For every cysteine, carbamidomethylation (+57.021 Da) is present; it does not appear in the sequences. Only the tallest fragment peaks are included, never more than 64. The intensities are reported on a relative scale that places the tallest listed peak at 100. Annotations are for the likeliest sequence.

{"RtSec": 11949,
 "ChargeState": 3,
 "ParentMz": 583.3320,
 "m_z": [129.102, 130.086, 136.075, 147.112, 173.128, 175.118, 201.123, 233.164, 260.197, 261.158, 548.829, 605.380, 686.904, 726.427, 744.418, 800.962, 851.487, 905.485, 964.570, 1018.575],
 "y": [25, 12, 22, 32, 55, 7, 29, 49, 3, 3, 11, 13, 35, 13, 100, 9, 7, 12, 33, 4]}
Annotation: 136.075: imm. Y, 175.118: y1, 233.164: a2, 261.158: b2, 548.829: y10(2+), 605.380: y11(2+), 686.904: y12(2+), 726.427: y7, 744.418: y13(2+), 800.962: y14(2+)
Peptide: FLDYLTRLPGVANIR, very strong
Mods: none
Calculated monoisotopic mass: 1746.9781 Da
Observed mass: 1746.974 Da

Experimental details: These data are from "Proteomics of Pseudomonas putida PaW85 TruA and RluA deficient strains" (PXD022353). Source species: Pseudomonas putida KT2440. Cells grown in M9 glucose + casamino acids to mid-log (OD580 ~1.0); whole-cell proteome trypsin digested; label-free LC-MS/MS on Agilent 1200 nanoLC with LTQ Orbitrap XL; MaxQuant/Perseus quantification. Conditions of this sample: strain: PaW85 (KT2440 isogenic); material: whole cells; genotype: wild type; medium: M9 glucose + casamino acids; time: mid-log phase. Enzyme used for proteolysis: trypsin. Instrument | LTQ Orbitrap XL.